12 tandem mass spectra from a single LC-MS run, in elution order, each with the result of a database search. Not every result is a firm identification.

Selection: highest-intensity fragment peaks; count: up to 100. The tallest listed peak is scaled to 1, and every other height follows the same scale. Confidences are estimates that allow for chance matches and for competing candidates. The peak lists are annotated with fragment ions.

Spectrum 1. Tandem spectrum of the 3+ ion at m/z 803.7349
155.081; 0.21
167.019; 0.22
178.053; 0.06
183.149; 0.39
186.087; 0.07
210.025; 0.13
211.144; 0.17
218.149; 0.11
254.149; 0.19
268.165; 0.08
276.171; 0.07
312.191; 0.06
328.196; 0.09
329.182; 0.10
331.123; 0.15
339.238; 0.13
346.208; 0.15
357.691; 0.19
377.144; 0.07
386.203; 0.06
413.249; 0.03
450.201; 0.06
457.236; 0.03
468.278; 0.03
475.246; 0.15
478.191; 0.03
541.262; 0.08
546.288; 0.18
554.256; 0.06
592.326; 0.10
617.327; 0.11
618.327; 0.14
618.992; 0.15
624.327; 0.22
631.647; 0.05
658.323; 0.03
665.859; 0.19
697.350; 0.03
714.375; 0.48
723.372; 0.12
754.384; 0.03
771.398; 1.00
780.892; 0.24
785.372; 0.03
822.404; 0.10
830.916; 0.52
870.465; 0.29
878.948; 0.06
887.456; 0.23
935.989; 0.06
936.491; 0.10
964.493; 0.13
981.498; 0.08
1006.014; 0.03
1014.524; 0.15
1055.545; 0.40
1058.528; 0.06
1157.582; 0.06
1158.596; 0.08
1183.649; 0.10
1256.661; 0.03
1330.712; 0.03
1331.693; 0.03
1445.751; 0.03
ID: no confident match

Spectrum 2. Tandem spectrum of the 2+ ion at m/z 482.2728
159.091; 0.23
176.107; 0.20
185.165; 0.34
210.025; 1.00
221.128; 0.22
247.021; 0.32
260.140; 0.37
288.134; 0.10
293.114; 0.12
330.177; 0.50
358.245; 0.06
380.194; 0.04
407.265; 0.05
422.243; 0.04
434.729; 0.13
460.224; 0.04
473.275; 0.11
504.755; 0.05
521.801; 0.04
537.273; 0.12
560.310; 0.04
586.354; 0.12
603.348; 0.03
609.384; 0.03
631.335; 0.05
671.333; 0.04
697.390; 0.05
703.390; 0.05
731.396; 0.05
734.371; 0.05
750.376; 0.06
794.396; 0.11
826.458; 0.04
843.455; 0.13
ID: no peptide assigned

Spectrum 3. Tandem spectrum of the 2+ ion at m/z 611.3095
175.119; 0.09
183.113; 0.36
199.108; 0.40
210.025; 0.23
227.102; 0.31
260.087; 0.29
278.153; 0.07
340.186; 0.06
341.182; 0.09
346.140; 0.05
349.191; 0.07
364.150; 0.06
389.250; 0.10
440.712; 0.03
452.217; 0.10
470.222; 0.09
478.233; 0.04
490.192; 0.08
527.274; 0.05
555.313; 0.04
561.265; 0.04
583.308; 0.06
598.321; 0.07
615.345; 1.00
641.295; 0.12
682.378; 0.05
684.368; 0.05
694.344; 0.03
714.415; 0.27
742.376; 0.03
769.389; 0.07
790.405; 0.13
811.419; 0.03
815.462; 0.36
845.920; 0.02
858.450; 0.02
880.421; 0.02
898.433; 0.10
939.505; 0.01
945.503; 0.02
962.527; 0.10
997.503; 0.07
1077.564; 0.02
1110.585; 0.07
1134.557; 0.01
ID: no peptide assigned

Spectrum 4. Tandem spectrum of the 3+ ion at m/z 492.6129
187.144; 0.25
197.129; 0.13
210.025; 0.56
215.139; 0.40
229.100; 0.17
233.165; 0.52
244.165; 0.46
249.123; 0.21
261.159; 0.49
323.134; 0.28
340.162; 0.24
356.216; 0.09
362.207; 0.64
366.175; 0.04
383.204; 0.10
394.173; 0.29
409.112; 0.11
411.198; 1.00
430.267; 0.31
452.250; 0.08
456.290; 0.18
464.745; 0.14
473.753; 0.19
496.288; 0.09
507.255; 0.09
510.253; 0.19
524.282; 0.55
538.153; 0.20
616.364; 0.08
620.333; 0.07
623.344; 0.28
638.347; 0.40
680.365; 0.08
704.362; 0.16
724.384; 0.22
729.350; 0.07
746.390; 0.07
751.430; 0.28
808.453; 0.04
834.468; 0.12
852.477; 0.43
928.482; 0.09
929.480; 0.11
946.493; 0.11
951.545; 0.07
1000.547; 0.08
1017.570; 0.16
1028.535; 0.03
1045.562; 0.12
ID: no peptide assigned

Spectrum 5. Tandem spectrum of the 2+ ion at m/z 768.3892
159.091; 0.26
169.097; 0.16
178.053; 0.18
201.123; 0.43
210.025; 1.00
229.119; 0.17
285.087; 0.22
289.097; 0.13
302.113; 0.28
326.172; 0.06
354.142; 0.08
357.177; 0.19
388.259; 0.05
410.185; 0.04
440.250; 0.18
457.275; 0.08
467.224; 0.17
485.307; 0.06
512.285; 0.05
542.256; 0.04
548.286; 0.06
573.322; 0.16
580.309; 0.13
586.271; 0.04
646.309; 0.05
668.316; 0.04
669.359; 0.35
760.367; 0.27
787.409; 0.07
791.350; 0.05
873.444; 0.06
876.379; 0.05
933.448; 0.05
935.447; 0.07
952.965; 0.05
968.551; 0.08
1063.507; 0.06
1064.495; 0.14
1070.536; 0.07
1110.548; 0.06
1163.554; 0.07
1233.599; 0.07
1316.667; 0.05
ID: unassigned

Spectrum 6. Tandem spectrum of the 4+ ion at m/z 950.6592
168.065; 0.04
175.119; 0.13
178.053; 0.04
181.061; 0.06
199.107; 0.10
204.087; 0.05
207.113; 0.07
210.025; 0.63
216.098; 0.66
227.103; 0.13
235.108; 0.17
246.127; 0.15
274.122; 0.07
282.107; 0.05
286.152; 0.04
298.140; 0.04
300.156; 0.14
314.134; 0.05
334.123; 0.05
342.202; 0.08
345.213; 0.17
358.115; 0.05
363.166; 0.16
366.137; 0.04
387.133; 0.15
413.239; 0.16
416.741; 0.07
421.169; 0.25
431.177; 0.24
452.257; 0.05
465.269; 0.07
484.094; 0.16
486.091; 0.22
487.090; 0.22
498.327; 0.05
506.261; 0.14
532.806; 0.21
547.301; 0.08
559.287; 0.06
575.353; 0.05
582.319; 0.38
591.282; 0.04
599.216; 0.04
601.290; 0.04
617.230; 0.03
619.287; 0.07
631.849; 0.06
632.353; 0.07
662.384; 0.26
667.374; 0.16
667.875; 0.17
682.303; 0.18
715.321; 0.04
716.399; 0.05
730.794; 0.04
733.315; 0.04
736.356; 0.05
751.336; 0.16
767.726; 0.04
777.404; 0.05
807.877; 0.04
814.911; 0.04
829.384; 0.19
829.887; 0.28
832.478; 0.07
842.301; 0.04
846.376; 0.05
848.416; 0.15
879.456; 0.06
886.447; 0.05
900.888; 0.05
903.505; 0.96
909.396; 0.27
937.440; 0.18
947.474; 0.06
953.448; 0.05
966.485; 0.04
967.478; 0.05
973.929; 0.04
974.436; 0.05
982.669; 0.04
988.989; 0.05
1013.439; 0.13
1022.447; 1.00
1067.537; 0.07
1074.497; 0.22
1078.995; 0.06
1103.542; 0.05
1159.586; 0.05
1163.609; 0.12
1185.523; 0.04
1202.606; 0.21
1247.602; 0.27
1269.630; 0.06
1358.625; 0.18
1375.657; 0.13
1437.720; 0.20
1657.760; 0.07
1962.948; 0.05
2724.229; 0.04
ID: unidentified

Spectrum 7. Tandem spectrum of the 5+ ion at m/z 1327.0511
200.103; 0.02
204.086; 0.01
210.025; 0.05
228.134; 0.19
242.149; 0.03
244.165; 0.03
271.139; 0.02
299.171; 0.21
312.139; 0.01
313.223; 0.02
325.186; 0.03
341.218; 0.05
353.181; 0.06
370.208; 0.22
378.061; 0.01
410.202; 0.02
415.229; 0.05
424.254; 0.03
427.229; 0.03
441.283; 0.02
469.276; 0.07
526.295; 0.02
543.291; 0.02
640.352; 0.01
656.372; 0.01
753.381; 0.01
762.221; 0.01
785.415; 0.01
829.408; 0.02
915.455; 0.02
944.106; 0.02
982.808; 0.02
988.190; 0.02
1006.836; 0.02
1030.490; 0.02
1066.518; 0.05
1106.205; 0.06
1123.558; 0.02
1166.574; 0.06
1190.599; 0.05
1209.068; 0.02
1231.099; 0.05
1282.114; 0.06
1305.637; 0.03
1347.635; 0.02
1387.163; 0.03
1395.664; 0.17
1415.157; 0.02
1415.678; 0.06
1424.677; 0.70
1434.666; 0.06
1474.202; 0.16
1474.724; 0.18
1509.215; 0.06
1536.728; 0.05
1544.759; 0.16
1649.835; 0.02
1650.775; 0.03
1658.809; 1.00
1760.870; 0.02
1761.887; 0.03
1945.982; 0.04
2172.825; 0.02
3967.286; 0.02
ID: none found

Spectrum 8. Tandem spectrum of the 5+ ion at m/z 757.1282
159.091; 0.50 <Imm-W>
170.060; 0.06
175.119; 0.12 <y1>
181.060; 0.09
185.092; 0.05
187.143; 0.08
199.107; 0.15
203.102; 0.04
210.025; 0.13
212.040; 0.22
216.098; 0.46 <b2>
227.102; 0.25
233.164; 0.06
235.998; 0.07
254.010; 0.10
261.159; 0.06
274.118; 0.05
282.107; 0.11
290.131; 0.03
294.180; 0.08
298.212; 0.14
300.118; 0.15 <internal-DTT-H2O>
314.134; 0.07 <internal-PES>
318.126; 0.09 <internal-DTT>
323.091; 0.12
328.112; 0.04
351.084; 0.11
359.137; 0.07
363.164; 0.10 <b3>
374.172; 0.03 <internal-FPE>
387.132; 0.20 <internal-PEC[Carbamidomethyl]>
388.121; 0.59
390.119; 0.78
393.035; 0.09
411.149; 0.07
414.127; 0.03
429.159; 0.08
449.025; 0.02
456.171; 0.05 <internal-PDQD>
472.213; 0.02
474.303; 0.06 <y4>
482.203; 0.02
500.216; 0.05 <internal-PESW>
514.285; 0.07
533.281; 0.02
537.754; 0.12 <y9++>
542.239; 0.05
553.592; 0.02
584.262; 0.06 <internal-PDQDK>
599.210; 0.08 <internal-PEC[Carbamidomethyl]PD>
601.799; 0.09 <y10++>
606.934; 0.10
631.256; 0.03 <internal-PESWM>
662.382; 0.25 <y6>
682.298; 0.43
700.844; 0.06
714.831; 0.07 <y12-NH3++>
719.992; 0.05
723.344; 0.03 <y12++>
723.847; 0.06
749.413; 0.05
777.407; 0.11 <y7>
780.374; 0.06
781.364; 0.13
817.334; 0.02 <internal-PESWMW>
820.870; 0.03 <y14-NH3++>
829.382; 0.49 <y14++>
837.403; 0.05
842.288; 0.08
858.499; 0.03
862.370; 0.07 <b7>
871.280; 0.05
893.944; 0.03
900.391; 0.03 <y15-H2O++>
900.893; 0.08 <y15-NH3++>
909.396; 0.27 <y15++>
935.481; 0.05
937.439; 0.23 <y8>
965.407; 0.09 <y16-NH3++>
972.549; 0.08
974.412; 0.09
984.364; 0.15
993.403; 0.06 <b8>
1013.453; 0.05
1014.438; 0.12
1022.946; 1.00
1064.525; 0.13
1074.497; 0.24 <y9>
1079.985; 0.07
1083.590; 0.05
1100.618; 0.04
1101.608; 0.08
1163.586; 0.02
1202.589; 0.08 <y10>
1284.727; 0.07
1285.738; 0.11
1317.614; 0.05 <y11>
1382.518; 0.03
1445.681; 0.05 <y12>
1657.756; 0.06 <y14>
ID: SQFPESWMWEDTTLPEC[Carbamidomethyl]PDQDKHC[Carbamidomethyl]DSTSVIR, 99%
Backbone bonds with an ion: 15 of 30; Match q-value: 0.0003; Order not fixed by the main ion series: S1-Q2, P4-W7, W9-E16, P18-D19, S26-T27, S28-I30

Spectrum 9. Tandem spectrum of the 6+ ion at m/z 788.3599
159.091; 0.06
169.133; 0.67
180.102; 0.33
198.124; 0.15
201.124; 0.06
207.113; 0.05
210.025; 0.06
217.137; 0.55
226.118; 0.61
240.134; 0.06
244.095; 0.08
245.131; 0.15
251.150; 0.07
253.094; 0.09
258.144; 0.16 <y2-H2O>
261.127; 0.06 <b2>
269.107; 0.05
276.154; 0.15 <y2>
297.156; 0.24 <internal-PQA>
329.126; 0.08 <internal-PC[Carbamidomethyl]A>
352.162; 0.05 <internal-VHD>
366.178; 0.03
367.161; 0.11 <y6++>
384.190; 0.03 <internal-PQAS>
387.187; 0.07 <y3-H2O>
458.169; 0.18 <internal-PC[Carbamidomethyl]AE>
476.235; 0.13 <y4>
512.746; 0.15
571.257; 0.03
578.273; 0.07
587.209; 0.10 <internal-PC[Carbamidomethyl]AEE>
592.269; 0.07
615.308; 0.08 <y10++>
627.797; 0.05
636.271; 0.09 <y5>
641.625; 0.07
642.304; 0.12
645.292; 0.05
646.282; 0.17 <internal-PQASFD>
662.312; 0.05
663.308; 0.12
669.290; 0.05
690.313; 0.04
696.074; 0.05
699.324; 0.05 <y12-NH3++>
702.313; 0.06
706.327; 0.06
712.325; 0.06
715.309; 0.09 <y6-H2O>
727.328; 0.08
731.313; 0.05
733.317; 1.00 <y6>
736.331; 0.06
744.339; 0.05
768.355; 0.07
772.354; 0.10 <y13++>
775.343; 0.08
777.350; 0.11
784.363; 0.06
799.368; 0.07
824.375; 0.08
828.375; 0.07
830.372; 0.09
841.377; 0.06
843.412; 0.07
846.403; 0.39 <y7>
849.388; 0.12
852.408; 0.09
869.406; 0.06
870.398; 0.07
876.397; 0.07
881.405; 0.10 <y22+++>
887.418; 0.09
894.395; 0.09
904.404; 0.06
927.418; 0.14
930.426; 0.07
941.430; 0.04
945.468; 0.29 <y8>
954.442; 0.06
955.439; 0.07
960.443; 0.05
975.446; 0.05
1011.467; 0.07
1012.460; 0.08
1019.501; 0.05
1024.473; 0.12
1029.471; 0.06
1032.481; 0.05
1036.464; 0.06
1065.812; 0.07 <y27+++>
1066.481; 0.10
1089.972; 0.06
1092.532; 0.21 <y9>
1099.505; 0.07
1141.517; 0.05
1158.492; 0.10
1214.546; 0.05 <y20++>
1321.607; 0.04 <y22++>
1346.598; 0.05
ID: IM[Oxidation]PQASFDQLHM[Oxidation]VSETVHDVLHAC[Carbamidomethyl]C[Carbamidomethyl]KDEQGHFVLPC[Carbamidomethyl]AEEK, 85%
Backbone bonds with an ion: 13 of 39; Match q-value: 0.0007; Order not fixed by the main ion series: I1-M2, P3-V13, S14-H18, D19-V20, L21-D27, E28-G30, A37-E38, E39-K40

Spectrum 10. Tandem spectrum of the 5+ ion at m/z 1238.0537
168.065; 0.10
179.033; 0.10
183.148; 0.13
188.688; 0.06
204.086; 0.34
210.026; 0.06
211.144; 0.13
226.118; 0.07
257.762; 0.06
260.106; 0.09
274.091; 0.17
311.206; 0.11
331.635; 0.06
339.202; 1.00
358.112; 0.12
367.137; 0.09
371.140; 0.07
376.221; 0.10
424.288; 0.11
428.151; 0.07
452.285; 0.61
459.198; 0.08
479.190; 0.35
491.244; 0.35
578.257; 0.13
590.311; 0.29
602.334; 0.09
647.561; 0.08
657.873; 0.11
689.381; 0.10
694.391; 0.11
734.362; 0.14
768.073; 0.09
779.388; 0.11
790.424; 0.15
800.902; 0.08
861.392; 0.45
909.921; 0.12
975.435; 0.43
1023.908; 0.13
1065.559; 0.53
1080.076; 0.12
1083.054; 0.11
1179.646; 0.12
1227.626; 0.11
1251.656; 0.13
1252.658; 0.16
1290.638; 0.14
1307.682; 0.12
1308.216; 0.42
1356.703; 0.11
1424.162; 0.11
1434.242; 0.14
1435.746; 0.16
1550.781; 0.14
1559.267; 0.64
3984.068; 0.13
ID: no confident match

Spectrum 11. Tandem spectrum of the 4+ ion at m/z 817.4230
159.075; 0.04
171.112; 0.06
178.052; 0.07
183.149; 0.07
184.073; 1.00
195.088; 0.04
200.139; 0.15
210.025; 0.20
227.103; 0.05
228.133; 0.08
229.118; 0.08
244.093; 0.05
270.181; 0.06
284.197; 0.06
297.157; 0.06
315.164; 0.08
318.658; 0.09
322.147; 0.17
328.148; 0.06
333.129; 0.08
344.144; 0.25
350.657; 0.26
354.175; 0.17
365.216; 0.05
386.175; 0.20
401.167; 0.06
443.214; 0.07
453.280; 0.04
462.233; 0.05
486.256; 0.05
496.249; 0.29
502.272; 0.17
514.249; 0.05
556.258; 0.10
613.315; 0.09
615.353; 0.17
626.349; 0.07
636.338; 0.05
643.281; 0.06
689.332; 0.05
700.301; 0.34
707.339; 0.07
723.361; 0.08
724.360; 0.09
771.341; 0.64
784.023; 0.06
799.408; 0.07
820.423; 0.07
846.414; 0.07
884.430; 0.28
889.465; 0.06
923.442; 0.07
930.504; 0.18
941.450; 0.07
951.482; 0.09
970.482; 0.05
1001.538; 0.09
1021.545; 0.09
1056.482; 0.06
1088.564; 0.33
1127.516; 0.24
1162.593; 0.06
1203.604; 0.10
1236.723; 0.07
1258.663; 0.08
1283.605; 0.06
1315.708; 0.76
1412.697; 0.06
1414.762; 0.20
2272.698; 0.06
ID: unknown
Some peaks fit a peptide that may have been co-isolated: HGSTIM[Oxidation]GAIGNAVGLIDDLVGGLSALSDLHAFK, 4+, precursor 817.18. Ions: b2 = 195.088 | y3 = 365.216 | b5 = 496.249 | b8 = 771.341 | b9 = 884.430 | y8 = 930.504 | b10 = 941.450 | y9 = 1001.538 | y13 = 1315.708 | y14 = 1414.762

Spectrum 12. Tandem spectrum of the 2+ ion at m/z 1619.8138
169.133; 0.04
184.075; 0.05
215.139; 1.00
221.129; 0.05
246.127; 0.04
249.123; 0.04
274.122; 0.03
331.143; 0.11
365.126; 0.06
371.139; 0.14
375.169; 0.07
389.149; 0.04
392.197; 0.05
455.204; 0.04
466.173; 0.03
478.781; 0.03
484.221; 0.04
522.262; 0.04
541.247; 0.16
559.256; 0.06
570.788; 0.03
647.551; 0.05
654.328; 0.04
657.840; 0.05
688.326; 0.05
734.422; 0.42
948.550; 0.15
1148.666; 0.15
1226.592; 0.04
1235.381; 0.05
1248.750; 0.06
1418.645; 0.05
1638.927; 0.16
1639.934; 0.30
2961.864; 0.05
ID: not identified

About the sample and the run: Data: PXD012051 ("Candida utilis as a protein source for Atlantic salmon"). Sampled organism(s): Salmo salar. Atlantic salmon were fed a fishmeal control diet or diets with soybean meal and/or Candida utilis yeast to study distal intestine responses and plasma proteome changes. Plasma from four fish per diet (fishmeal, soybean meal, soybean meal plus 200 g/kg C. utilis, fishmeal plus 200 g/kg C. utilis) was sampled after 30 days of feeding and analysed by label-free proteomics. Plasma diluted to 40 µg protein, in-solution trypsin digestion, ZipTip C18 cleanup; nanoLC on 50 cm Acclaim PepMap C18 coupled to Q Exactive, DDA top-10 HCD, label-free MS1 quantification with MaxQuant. Sample details: material: blood plasma. The digest was prepared with trypsin. These spectra were measured on Q Exactive.